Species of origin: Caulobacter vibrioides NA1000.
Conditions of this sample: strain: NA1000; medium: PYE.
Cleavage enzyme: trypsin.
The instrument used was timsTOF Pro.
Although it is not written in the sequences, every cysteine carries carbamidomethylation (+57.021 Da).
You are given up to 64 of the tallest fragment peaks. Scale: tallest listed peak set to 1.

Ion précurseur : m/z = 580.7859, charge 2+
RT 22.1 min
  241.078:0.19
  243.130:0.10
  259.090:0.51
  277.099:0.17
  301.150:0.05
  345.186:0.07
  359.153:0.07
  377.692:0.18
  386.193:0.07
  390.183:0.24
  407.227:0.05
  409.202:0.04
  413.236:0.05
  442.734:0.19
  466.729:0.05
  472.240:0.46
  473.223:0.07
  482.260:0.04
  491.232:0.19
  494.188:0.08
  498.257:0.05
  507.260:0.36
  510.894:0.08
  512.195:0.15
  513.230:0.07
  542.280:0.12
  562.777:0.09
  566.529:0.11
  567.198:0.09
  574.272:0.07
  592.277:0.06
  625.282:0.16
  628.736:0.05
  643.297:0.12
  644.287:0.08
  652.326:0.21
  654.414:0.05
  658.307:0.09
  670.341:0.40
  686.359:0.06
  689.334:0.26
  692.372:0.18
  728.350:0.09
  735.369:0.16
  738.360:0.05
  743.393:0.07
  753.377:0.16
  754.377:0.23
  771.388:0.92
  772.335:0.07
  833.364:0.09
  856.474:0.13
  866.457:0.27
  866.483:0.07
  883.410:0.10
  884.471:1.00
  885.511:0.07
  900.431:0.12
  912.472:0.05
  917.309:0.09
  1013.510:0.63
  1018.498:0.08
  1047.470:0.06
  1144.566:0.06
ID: LKDDPTTLEE [firm, 99%]
Modified residues: none | Theoretical neutral mass: 1159.5608 Da | Precursor mass error: -3.1 ppm | Bonds covered: 7 of 9 | Species: Caulobacter vibrioides | Measured neutral mass: 1159.557 Da | Residues whose order the peaks leave open: K2-D4
Interpreted peaks: 243.13 -> internal LE | 259.09 -> y_2-H2O+ | 277.10 -> y_2+ | 359.15 -> internal KDD | 377.69 -> b_7-NH3++ | 386.19 -> b_7++ | 390.18 -> y_3+ | 413.24 -> internal PTTL | 442.73 -> b_8++ | 472.24 -> b_4+ | 473.22 -> y_4-H2O+ | 491.23 -> y_4+ | 498.26 -> b_9-H2O++ | 507.26 -> b_9++ | 542.28 -> internal PTTLE | 574.27 -> y_5-H2O+ | 592.28 -> y_5+ | 652.33 -> b_6-H2O+ | 670.34 -> b_6+ | 689.33 -> y_6+ | 743.39 -> a_7+ | 753.38 -> b_7-H2O+ | 771.39 -> b_7+ | 856.47 -> a_8+ | 866.46 -> b_8-H2O+ | 884.47 -> b_8+ | 1013.51 -> b_9+ | 1047.47 -> y_9+